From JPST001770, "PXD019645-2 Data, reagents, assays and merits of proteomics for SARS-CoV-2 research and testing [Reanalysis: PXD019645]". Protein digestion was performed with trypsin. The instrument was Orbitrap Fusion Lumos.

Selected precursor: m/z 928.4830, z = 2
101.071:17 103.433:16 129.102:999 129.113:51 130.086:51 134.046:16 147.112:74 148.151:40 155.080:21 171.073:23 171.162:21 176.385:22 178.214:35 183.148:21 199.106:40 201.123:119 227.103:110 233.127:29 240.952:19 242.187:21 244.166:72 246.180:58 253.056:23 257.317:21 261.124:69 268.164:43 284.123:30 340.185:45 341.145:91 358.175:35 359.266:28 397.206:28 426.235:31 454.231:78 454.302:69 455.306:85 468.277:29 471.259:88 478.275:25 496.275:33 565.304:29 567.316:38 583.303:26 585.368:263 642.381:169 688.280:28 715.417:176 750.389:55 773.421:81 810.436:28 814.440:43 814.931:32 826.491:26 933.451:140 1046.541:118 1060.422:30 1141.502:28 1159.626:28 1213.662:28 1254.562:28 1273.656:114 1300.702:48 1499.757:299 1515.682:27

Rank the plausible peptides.
DLKPENLLC(+57.02)MGPELVK (secure)

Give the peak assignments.
129.102: y1-H2O | 130.086: y1-NH3 | 147.112: y1 | 201.123: a2 | 246.180: y2 | 284.123: internal GPE | 340.185: b3-NH3 | 341.145: internal PEN | 359.266: y3 | 397.206: internal GPEL | 454.231: internal PENL | 468.277: internal LKPE | 565.304: b5-H2O | 567.316: internal PENLL | 583.303: b5 | 585.368: y5 | 642.381: y6 | 750.389: y13(2+) | 773.421: y7 | 810.436: b7 | 814.440: y14(2+) | 933.451: y8 | 1046.541: y9 | 1159.626: y10 | 1254.562: b11-NH3 | 1273.656: y11 | 1499.757: y13

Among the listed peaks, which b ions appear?
b5 and b7.

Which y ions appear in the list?
y1, y2, y3, y5, y6, y7, y8, y9, y10, y11, y13 and y14.

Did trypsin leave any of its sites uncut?
No.